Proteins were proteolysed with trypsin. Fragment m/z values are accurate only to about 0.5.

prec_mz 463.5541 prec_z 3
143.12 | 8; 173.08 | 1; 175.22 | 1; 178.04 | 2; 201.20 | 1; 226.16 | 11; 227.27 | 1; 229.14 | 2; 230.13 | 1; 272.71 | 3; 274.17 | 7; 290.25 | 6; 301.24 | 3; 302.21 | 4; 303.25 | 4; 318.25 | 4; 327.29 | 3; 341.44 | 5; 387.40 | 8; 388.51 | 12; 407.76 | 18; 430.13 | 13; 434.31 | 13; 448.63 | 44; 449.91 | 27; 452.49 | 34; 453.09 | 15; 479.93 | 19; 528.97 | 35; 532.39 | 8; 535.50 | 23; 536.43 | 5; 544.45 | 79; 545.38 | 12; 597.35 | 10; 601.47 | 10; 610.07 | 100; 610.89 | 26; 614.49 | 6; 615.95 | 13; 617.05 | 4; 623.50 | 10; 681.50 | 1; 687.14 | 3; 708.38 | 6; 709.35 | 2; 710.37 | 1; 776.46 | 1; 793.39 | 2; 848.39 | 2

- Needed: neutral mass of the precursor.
  1387.640 Da. Working: subtract the proton mass 1.00728 from the m/z, then multiply by 3.

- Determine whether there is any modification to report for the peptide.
  Modified: yes (carbamidomethylation on the N-terminus).

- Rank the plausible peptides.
  [Carbamidomethyl]-LMELHGEGSSSGK, probability 0.90

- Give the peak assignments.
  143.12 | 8 a1; 173.08 | 1 n/a; 175.22 | 1 n/a; 178.04 | 2 n/a; 201.20 | 1 n/a; 226.16 | 11 n/a; 227.27 | 1 n/a; 229.14 | 2 n/a; 230.13 | 1 n/a; 272.71 | 3 n/a; 274.17 | 7 n/a; 290.25 | 6 n/a; 301.24 | 3 n/a; 302.21 | 4 b2; 303.25 | 4 n/a; 318.25 | 4 n/a; 327.29 | 3 n/a; 341.44 | 5 b5++; 387.40 | 8 n/a; 388.51 | 12 n/a; 407.76 | 18 n/a; 430.13 | 13 n/a; 434.31 | 13 b7++; 448.63 | 44 n/a; 449.91 | 27 n/a; 452.49 | 34 n/a; 453.09 | 15 n/a; 479.93 | 19 y10++; 528.97 | 35 n/a; 532.39 | 8 n/a; 535.50 | 23 y11-H2O++; 536.43 | 5 n/a; 544.45 | 79 y11++; 545.38 | 12 n/a; 597.35 | 10 n/a; 601.47 | 10 n/a; 610.07 | 100 y12++; 610.89 | 26 n/a; 614.49 | 6 n/a; 615.95 | 13 n/a; 617.05 | 4 n/a; 623.50 | 10 n/a; 681.50 | 1 n/a; 687.14 | 3 n/a; 708.38 | 6 y8; 709.35 | 2 y8 iso1; 710.37 | 1 n/a; 776.46 | 1 n/a; 793.39 | 2 n/a; 848.39 | 2 n/a

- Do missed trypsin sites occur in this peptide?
  There are none.

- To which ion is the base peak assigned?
  Assignment for m/z 610.07: y12++, i.e. the last 12 residues (MELHGEGSSSGK), charge 2+.

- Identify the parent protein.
  Small ribosomal subunit protein eS1 (RPS3A, P61247, Homo sapiens), residues 228 to 240.